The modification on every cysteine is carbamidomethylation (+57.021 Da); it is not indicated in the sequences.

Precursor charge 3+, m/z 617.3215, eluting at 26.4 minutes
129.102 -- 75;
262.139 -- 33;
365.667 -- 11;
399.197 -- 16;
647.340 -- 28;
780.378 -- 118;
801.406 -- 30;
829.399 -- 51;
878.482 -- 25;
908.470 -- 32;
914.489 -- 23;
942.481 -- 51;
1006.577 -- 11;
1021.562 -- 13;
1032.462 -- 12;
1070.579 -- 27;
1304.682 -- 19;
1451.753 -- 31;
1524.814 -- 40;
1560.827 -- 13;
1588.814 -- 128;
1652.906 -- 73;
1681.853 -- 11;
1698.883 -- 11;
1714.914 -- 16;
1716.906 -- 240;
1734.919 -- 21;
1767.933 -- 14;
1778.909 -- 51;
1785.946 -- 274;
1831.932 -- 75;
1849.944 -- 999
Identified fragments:
y2 +KD	262.139
y3 +H	399.197
y6 +PHF	780.378
y7 +K	908.470
y8 +L	1021.562
y14	1681.853
y15 +P	1778.909
b7^2	365.667
b8 +V	829.399
b9 +L	942.481
b10 +K	1070.579
b12 +PH	1304.682
b13 +F	1451.753
b14 +H	1588.814
b15 +K	1716.906
y15-64	1714.914
b9-64	878.482
b10-64	1006.577
b14-64	1524.814
b15-64	1652.906
b15-18	1698.883
a8	801.406
a9	914.489
a14	1560.827
precursor	1849.944
internal PHFHK	647.340
Candidate: APSRNGM(ox)VLKPHFHKD
Probability correct: 0.99
Formula: C81H128N26O22S; Monoisotopic mass: 1848.9417 Da; Explained intensity: 82%; Organism: Homo sapiens

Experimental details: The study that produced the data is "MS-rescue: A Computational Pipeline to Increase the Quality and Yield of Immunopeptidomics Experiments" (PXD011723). Sample: Homo sapiens. No protease was added before measurement. The spectra were recorded on Orbitrap Fusion Lumos.